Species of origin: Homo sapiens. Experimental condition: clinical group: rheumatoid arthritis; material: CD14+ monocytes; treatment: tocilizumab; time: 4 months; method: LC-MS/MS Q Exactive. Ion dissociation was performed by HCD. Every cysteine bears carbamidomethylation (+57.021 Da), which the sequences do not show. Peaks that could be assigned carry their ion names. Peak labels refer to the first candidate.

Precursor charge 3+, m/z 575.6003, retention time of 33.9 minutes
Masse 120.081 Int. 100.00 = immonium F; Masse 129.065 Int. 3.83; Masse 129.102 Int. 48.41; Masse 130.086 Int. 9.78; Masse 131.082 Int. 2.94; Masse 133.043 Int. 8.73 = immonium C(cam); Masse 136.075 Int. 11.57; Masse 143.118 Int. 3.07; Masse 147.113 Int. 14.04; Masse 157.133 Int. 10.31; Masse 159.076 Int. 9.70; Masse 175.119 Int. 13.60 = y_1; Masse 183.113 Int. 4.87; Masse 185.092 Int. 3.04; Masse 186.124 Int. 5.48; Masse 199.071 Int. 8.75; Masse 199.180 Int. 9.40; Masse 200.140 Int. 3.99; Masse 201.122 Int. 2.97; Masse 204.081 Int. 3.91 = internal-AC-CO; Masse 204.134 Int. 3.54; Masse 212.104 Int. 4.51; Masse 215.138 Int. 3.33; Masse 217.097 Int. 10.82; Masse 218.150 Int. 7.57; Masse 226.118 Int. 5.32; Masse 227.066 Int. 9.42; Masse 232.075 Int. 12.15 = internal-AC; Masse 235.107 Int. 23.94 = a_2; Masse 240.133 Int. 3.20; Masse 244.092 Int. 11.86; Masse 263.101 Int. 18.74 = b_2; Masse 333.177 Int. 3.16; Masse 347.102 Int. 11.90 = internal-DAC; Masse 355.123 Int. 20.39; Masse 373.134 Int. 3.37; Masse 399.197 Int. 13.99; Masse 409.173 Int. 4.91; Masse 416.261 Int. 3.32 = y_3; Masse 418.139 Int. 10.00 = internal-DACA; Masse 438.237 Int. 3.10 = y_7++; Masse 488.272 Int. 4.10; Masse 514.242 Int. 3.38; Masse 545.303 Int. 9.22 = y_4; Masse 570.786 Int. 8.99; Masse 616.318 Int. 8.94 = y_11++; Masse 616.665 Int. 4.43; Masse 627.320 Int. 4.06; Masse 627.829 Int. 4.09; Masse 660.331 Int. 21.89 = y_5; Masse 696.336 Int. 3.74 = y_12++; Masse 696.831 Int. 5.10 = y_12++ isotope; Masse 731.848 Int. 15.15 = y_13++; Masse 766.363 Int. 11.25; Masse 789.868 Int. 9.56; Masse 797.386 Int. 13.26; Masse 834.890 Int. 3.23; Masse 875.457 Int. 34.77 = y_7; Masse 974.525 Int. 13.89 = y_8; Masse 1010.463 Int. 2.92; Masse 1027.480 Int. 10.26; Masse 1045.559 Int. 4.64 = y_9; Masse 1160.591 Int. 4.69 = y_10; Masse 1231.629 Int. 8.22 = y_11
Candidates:
1. FDACADAVSKDELQR (firm)
Chemical formula: C71H113N21O27S | Calculated monoisotopic mass: 1723.7835 Da | Precursor mass error: -2.6 ppm | Share of listed intensity explained: 50% | Backbone bonds with an ion: 11 of 14 | From protein: Ceramide transfer protein (CERT1, Q9Y5P4) | Position in protein: 182-196 | Species: Homo sapiens | Measured neutral mass: 1723.779 Da